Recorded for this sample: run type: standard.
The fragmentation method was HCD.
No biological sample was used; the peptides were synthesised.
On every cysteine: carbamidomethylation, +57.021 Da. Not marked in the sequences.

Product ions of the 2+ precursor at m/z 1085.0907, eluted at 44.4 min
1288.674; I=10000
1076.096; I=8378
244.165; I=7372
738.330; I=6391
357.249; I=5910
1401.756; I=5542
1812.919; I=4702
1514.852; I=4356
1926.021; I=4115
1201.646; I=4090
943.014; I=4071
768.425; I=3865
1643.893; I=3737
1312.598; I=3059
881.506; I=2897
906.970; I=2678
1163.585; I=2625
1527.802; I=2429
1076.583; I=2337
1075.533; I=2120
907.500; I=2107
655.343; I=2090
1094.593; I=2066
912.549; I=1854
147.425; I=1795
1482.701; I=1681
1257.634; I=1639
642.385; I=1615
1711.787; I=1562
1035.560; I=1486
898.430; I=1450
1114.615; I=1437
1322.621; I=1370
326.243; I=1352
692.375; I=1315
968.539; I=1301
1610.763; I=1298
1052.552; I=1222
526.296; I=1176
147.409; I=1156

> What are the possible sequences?
#1 VGQAGLELLSSSDKAAGLDLPK - 99%

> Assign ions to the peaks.
244.165 is y2 | 357.249 is y3 | 526.296 is b6 | 642.385 is y6 | 655.343 is b7 | 692.375 is y14-H2O²⁺ | 768.425 is b8 | 881.506 is b9 | 906.970 is b19²⁺ | 907.500 is y18²⁺ | 912.549 is y9 | 943.014 is y19²⁺ | 968.539 is b10 | 1035.560 is y21²⁺ | 1076.096 is p-H2O²⁺ | 1076.583 is p-NH3²⁺ | 1114.615 is y11 | 1201.646 is y12 | 1257.634 is b13 | 1288.674 is y13 | 1401.756 is y14 | 1514.852 is y15 | 1527.802 is b16 | 1643.893 is y16 | 1812.919 is b19 | 1926.021 is b20

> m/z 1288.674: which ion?
m/z 1288.674 is labelled y13, which refers to the last 13 residues (SSSDKAAGLDLPK), charge 1+.

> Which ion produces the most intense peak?
mz=1288.674; ion=y13; description=the last 13 residues (SSSDKAAGLDLPK), charge 1+